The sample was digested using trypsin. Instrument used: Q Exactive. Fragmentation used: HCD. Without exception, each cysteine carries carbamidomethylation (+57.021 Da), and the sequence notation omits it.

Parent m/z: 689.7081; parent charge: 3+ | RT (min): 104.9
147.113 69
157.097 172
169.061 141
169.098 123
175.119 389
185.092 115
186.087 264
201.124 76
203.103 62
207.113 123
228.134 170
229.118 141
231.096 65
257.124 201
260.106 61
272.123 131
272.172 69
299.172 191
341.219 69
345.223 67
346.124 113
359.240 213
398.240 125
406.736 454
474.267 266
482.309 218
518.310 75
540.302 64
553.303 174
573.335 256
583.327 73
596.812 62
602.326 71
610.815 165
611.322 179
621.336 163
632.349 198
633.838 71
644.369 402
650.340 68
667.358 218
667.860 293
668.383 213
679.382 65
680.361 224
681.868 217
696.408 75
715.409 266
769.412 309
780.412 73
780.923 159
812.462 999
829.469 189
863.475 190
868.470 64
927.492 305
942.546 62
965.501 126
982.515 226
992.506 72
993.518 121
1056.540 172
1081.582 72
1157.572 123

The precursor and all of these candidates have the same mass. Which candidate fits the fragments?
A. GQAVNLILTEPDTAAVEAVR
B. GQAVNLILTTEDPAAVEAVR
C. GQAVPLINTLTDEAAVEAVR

B, GQAVNLILTTEDPAAVEAVR. Matched b and y ion counts: 11 for A, 15 for B and 8 for C.

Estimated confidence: 0.99
Ions assigned:
ion	m/z
y1	175.119
y3	345.223
y4	474.267
y5	573.335
y6	644.369
y7	715.409
y8	812.462
y8++	406.736
y9	927.492
y10	1056.540
y11	1157.572
b2	186.087
b3	257.124
b6	583.327
b7	696.408
b2-NH3	169.061
b7-NH3	679.382
int(PA)	169.098
int(TT-H2O)	185.092
int(VE-CO)	201.124
int(TT)	203.103
int(NL)	228.134
int(VE)	229.118
int(TE)	231.096
int(QAV)	299.172
int(NLI)	341.219
int(TED)	346.124
int(AVNL)	398.240